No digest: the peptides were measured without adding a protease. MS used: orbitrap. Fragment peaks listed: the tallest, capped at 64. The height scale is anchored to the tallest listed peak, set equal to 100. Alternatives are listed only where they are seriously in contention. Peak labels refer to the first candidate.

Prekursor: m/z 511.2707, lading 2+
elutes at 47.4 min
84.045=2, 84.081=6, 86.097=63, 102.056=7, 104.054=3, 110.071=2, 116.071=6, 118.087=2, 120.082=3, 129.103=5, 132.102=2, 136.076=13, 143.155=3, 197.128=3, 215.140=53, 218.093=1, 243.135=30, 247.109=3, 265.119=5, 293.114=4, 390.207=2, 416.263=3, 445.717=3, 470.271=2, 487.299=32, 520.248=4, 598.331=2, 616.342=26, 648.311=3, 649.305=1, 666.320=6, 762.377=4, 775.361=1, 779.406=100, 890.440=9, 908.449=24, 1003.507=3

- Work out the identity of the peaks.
    84.045 imm(E-H2O)
  86.097 imm(L/I)
  102.056 imm(E)
  132.102 y1+
  136.076 imm(Y)
  215.140 a2+
  243.135 b2+
  265.119 internal EY-CO
  293.114 internal EY
  390.207 y6++
  416.263 y3+
  470.271 y4-NH3+
  487.299 y4+
  520.248 internal YEAR
  598.331 y5-H2O+
  616.342 y5+
  762.377 b6+
  779.406 y6+
  890.440 b7+
  908.449 y7+

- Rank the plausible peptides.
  {"LEYEARQI": "near certain, 99%"}

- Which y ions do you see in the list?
  y1, y3, y4, y5, y6 and y7.

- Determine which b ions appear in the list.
  b2, b6 and b7.